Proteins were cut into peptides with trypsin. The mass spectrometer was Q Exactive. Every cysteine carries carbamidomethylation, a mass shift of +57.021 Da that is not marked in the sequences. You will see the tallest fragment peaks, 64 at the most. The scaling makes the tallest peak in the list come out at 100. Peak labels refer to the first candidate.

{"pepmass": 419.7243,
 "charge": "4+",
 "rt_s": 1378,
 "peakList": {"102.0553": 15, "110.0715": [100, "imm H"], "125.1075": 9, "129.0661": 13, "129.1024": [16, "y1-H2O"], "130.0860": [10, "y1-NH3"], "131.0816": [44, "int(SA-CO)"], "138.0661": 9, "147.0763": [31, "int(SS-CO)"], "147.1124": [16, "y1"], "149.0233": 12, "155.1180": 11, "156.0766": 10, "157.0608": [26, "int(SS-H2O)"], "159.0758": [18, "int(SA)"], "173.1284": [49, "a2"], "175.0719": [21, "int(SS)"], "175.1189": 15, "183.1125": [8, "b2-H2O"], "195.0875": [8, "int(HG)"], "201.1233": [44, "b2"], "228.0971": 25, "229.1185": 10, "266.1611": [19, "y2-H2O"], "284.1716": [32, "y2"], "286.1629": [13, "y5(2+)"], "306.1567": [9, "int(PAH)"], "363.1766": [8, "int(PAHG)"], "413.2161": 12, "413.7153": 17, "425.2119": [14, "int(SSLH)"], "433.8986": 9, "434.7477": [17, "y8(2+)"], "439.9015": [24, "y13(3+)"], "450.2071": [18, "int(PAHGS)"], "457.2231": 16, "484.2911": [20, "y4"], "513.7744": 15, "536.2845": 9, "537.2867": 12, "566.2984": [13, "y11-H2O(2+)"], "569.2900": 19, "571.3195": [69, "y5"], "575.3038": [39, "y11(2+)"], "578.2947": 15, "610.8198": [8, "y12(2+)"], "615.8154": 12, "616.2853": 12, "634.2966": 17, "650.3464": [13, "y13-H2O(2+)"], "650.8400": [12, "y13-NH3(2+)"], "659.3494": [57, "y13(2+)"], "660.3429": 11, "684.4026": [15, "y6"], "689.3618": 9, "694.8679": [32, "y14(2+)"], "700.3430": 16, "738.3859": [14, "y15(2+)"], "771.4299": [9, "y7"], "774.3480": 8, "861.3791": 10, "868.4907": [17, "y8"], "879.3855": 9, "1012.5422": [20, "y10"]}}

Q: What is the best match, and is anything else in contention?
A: LSSAPAHGSPSLSSLHK
Match confidence: almost certain
Competing matches: none close

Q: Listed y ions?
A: y1, y2, y4, y5, y6, y7, y8, y10, y11, y12, y13, y14 and y15.

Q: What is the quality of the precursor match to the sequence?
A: The calculated m/z comes out at 419.7245, for an error of -0.5 ppm.

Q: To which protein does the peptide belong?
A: CorA family Mg2+ transporter protein (BN1205_106610, V4Z508), residues 184 to 200.